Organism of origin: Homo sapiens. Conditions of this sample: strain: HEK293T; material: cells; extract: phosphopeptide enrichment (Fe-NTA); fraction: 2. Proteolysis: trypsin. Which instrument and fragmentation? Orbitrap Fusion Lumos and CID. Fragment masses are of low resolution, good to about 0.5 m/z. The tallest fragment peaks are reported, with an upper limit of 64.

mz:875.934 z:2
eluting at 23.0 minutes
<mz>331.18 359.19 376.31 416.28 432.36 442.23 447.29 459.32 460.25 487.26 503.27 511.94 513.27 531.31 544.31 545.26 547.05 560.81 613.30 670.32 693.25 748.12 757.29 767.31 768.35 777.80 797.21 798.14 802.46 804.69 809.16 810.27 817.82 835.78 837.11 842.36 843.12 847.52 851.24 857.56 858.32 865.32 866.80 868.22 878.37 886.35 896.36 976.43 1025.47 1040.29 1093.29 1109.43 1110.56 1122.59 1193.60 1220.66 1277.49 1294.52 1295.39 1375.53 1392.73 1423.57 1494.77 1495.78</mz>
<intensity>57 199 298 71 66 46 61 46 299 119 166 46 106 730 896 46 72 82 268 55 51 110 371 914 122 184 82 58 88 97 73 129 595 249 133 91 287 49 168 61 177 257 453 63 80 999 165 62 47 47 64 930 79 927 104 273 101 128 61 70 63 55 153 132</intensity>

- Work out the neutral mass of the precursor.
  1749.853 Da, i.e. (m/z − 1.00728) × 2.

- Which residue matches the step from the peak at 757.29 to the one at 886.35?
  The distance between the peaks is 129.06, which fits the residue mass of glutamate (E), 129.04.

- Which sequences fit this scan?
  (tmt)-ETAPEEPGS(ph)PAK(tmt), 99%

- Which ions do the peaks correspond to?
  376.31: y1 | 447.29: y2 | 544.31: y3 | 865.32: y6 | 1220.66: y9 | 1392.73: y11 | 359.19: b1 | 460.25: b2 | 531.31: b3 | 757.29: b5 | 886.35: b6 | 613.30: y4-H3PO4 | 693.25: y4-H2O | 670.32: y5-H3PO4 | 767.31: y6-H3PO4 | 847.52: y6-H2O | 896.36: y7-H3PO4 | 976.43: y7-H2O | 1025.47: y8-H3PO4 | 1122.59: y9-H3PO4 | 1193.60: y10-H3PO4 | 1294.52: y11-H3PO4 | 442.23: b2-H2O | 513.27: b3-H2O | 868.22: b6-H2O | 1109.43: b9-H3PO4 | 1277.49: b11-H3PO4 | 331.18: a1 | 432.36: a2 | 503.27: a3 | 866.80: p-H2O²⁺ | 545.26: y3+i | 1110.56: b9-H3PO4+i | 1295.39: y11-H3PO4+i

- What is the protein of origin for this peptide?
  Beta-adducin (ADD2, P35612), residues 584 to 595.

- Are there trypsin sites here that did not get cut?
  No, none.

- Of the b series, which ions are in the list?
  b1, b2, b3, b5 and b6.

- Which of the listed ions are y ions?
  y1, y2, y3, y6, y9 and y11.